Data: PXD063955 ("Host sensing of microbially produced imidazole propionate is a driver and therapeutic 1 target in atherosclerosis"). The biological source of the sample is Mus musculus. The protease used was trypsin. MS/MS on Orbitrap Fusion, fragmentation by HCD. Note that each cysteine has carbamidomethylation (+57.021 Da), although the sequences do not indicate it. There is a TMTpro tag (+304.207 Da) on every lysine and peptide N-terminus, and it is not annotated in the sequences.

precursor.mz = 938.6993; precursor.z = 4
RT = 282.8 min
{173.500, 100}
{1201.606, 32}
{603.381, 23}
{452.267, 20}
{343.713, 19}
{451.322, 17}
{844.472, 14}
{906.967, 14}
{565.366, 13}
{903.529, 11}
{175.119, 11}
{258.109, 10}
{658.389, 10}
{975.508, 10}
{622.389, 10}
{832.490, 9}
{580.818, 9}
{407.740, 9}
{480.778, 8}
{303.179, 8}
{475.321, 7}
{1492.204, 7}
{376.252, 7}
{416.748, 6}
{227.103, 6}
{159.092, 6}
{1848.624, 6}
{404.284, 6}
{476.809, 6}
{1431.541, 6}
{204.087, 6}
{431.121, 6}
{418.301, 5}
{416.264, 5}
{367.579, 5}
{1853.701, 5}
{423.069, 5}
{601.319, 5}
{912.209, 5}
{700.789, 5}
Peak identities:
  175.119 y1
  303.179 y2
  416.264 y3
  658.389 y5
  844.472 y6
  975.508 y7
  1201.606 y9
  404.284 b1
  475.321 b2
  603.381 b3
  832.490 b5
  903.529 b6
  258.109 int(AGE)
  159.092 imm W
Top hit: VAQTQAGEAAGGWTGQESLSDSDPEMWELLQR
Confidence in the match: 90%
Modifications: only the fixed ones
Calculated monoisotopic mass: 3750.7756 Da
Error: -2.0 ppm
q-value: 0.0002
Protein: Serine hydroxymethyltransferase, mitochondrial (Shmt2, Q9CZN7)
Location: 31-62
Species: Mus musculus
Observed mass: 3750.768 Da
Residues whose order the peaks leave open: T4-Q5, G7-D23, P24-E25, E28-L29